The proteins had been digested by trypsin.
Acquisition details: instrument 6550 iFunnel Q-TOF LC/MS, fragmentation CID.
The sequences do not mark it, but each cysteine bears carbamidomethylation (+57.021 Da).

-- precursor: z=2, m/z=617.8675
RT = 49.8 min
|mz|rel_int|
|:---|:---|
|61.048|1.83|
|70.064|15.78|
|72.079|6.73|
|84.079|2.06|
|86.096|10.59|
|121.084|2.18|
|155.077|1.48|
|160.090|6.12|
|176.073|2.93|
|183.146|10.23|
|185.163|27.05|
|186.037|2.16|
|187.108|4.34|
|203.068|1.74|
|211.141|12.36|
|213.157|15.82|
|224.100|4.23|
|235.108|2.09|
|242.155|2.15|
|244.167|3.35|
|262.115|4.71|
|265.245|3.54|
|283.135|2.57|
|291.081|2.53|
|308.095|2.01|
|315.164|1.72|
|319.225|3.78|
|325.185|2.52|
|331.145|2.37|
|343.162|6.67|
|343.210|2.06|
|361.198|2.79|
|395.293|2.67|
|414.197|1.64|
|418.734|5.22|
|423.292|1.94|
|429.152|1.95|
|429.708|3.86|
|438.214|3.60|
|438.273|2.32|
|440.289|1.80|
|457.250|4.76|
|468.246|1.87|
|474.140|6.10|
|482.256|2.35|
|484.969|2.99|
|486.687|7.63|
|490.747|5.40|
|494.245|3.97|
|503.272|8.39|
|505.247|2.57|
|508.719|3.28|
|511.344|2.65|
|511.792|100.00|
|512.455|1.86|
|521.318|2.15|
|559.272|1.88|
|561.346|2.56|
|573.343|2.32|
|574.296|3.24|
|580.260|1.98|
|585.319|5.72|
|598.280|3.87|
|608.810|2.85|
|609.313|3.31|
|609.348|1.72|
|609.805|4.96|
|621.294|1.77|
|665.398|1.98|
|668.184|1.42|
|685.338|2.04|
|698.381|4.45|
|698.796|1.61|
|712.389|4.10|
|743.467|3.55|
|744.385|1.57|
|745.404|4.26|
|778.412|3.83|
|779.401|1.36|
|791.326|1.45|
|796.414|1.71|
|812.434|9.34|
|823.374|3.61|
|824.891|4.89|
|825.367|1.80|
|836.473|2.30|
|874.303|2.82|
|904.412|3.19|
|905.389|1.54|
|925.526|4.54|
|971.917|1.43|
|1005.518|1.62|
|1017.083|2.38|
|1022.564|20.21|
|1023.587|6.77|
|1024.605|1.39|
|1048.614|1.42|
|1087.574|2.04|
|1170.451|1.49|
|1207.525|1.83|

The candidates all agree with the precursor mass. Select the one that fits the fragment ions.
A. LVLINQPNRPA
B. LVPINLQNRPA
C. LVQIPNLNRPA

(B)
Ion types: b and y; matched: 9 for A, 13 for B and 9 for C.

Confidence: 0.99
Fragment matches: 511.792: y9++ | 185.163: a2+ | 1022.564: y9+ | 213.157: b2+ | 70.064: immonium P | 86.096: immonium L/I | 812.434: y7+ | 503.272: y9-NH3++ | 72.079: immonium V | 585.319: y5+ | 457.250: y4+ | 925.526: y8+ | 698.381: y6+ | 187.108: y2+ | 325.185: int(PIN) | 573.343: b10++ | 438.273: int(PINL) | 343.210: y3+ | 423.292: b4+ | 609.348: parent-NH3++ | 1048.614: b9+